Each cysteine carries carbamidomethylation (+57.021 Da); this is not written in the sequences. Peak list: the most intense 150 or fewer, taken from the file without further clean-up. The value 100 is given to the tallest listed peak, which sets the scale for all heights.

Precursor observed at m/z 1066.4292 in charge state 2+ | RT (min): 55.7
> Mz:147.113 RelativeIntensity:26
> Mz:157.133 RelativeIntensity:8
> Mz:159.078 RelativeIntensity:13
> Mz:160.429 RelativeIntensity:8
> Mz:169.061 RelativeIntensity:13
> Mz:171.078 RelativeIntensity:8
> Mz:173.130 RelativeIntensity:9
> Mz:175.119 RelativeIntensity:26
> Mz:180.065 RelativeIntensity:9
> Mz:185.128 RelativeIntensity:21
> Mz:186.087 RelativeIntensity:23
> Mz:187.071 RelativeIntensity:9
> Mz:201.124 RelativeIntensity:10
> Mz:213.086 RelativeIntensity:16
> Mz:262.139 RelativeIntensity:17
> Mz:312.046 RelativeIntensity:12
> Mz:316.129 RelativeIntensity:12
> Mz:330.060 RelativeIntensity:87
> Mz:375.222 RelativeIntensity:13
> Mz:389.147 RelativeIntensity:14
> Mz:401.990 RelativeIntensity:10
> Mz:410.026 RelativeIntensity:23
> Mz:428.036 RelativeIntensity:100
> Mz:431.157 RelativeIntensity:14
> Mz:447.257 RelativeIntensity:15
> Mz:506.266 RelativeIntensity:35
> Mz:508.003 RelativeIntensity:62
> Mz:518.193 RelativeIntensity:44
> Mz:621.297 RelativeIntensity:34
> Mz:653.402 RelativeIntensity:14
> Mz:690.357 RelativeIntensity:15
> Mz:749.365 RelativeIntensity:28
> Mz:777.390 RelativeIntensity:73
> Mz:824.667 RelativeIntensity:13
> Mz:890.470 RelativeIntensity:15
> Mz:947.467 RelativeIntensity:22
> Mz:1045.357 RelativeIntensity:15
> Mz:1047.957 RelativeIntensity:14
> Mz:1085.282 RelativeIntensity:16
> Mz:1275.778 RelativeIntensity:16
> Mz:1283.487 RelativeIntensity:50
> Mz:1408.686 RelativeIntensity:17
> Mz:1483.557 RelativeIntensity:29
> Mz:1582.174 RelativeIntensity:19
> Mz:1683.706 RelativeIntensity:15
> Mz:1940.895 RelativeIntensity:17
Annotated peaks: [(147.113, "y1"), (159.078, "a2"), (169.061, "b2-H2O"), (187.071, "b2"), (262.139, "y2"), (316.129, "b3-H2O"), (375.222, "y3"), (431.157, "b4-H2O"), (506.266, "y4"), (518.193, "b5-H2O"), (621.297, "y5"), (1283.487, "y11"), (1483.557, "y13"), (1683.706, "y15")]
Match: EGFDSLAESSEDEDDMLDK (confidence 99%)
PTMs: none; Elemental formula: C86H130N20O41S; Calculated monoisotopic mass: 2130.8423 Da; Backbone bonds with an ion: 9 of 18; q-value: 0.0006; Measured neutral mass: 2130.844 Da; Stretches of unproven order: E1-G2, F3-D4, S5-L6, A7-E8, S9-D14

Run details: The peptides come from proteins digested with trypsin.